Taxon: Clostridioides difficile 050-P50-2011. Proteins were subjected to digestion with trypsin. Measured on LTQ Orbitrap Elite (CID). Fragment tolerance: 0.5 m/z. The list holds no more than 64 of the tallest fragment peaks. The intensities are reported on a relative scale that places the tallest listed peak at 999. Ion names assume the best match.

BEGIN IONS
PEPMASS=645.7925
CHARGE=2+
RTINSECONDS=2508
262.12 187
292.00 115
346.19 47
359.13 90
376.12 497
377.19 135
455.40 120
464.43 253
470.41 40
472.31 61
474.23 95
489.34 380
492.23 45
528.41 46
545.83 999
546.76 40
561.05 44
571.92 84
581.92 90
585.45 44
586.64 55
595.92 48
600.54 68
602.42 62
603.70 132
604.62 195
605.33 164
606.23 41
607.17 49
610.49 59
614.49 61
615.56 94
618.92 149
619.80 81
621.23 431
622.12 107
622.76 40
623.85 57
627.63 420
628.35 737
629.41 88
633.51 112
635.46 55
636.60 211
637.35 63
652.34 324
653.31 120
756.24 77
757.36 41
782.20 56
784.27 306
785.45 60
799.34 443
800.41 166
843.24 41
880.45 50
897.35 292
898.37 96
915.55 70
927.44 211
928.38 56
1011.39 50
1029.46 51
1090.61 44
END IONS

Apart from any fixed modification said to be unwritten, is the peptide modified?
Yes, the following: oxidation on M5.

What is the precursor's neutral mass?
1289.570 Da, obtained as 2 × (m/z − 1.00728).

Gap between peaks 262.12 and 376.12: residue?
Gap of 114.00 observed, consistent with residue mass 114.04 for asparagine (N).

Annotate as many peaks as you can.
262.12	y2
346.19	b3-H2O
359.13	y3-NH3
376.12	y3
377.19	y3 isotope
455.40	y7-H2O++
464.43	y7++
472.31	y4-NH3
474.23	b4-H2O
489.34	y4
492.23	b4
545.83	y8++
621.23	b5-H2O
622.12	b5-H2O isotope
636.60	precursor-H2O++
652.34	y5
653.31	y5 isotope
784.27	b6-H2O
785.45	b6-H2O isotope
799.34	y6
800.41	y6 isotope
897.35	b7-H2O
927.44	y7
928.38	y7 isotope
1011.39	b8-H2O
1029.46	b8
1090.61	y8

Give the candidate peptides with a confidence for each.
EAYQM[Oxidation]YLNSR
Certainty: 99%
Competing matches: -

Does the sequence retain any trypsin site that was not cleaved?
None.

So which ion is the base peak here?
m/z 545.83 is assigned as y8++, that is, the last 8 residues (YQMYLNSR), charge 2+.

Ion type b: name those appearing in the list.
b4 and b8.

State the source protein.
Phosphoribosylformylglycinamidine synthase (purL, A0AAX3H3P0), residues 259 to 268; it is shared, with other genes numbering 2.